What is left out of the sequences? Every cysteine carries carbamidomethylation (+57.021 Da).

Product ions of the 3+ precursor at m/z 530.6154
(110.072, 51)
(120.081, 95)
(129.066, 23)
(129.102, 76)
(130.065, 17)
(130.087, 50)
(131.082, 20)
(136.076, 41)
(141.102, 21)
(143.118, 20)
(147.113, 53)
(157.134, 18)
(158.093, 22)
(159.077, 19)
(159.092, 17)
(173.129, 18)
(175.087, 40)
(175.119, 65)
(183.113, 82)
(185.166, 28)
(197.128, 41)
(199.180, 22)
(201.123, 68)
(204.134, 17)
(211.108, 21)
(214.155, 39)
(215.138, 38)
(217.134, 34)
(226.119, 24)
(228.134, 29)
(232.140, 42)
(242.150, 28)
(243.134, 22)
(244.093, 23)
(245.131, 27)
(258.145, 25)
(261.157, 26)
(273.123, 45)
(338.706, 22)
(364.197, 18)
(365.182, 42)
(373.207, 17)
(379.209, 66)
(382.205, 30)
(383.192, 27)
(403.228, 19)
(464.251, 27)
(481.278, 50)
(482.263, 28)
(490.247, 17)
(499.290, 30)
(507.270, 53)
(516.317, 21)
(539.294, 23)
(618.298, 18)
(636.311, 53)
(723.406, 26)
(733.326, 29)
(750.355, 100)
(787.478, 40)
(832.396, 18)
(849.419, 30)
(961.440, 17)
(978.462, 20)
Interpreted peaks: Imm-F (120.081) | int GT-CO (131.082) | y1-NH3 (158.093) | int GT (159.077) | int TV-CO (173.129) | y1 (175.119) | int TV-H2O (183.113) | int TV (201.123) | a2 (214.155) | int IE-CO (215.138) | y2 (232.140) | b2 (242.150) | int IE (243.134) | int NE (244.093) | int GTV (258.145) | y3 (379.209) | b4-H2O (382.205) | b4-NH3 (383.192) | b5-H2O (481.278) | b5-NH3 (482.263) | b5 (499.290) | y4 (507.270) | y5-H2O (618.298) | y5 (636.311) | b7-H2O (723.406) | y6-NH3 (733.326) | y6 (750.355) | y7-NH3 (832.396) | y7 (849.419) | y8-NH3 (961.440) | y8 (978.462)
Proposed sequence: QLGTVIEVNEQFGR
Chance of being right: 0.99
Formula: C69H112N20O23 | Backbone bonds with an ion: 10 of 13 | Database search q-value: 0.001 | Protein's organism: Caenorhabditis elegans | Measured neutral mass: 1588.824 Da | Cleavage: one end was not made by the enzyme

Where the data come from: Species in the dataset: Caenorhabditis elegans and Homo sapiens. Protease: trypsin. The spectra come from Q Exactive HF, and fragmentation was by HCD.